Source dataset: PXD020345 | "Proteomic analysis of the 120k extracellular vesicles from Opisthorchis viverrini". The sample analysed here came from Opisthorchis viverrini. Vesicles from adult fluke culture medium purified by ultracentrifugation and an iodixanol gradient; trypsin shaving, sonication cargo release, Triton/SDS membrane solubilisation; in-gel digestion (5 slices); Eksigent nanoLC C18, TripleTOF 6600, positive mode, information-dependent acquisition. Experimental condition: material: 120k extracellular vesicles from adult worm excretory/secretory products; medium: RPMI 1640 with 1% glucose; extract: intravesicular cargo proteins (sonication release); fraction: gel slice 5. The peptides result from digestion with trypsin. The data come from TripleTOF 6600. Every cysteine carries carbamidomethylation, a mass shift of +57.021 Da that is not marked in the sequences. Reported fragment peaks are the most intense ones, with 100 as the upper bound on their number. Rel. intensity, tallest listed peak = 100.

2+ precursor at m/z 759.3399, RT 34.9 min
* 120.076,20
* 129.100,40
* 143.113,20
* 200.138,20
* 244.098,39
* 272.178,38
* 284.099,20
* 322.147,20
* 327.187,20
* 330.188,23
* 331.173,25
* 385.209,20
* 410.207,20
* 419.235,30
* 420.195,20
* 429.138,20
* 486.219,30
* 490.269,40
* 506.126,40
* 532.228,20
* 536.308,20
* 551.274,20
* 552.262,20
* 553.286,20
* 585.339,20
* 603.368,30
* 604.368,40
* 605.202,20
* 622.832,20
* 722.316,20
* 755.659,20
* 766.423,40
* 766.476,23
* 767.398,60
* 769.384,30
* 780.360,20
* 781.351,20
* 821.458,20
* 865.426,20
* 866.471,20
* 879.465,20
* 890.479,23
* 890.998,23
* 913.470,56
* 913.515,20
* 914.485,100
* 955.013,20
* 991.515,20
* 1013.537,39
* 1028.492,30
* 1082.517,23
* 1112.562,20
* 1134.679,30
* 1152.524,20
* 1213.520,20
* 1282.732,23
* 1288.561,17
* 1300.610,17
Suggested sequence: DDCDVFYIAFPR, probability 0.99
Modifications: only the fixed ones
Chemical formula: C69H96N16O21S
Theoretical neutral mass: 1516.6657 Da
Backbone bonds with an ion: 7 of 11
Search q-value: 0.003
Observed mass: 1516.665 Da
Order not fixed by the main ion series: D1-D4, P11-R12
Peak annotations: 272.178 [y2] | 419.235 [y3] | 490.269 [y4] | 506.126 [b4] | 603.368 [y5] | 605.202 [b5] | 766.423 [y6] | 913.515 [y7]